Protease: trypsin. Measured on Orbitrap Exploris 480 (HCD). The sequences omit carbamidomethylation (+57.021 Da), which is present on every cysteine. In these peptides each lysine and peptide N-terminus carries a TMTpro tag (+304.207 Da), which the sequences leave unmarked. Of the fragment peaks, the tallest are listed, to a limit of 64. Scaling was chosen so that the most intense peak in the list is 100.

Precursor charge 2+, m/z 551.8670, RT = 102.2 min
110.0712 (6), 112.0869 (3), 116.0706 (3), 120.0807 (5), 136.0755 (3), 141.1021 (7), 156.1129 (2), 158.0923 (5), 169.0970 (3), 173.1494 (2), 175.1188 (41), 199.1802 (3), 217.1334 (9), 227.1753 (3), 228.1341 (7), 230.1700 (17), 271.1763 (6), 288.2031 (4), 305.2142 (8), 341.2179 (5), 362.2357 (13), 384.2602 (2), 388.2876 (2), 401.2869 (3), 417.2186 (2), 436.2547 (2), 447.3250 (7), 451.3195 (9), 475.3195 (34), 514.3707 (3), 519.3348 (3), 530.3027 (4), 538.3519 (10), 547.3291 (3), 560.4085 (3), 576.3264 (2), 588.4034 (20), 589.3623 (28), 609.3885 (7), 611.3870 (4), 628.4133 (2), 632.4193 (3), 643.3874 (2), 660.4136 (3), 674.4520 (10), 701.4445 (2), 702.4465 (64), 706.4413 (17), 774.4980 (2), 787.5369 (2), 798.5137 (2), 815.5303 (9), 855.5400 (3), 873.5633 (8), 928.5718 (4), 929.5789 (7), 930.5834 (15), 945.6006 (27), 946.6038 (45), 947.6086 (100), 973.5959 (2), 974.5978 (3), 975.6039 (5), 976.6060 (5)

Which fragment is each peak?
* 175.1188 = y1+ +R
* 288.2031 = y2+ +I
* 401.2869 = y3+ +L
* 514.3707 = y4+ +L
* 628.4133 = y5+ +N
* 362.2357 = b1+ +G
* 475.3195 = b2+ +L
* 589.3623 = b3+ +N
* 702.4465 = b4+ +L
* 815.5303 = b5+ +L
* 158.0923 = y1-NH3+
* 271.1763 = y2-NH3+
* 384.2602 = y3-NH3+
* 611.3870 = y5-NH3+
* 447.3250 = a2+
* 674.4520 = a4+
* 787.5369 = a5+
* 341.2179 = LNL internal
* 112.0869 = immonium R-NH3
* 305.2142 = intact tag

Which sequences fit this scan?
#1 GLNLLIR [0.99]

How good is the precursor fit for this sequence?
Error in ppm: 0.0 (calculated m/z 551.8670).

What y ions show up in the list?
y1, y2, y3, y4 and y5.

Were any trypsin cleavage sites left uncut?
The peptide contains none.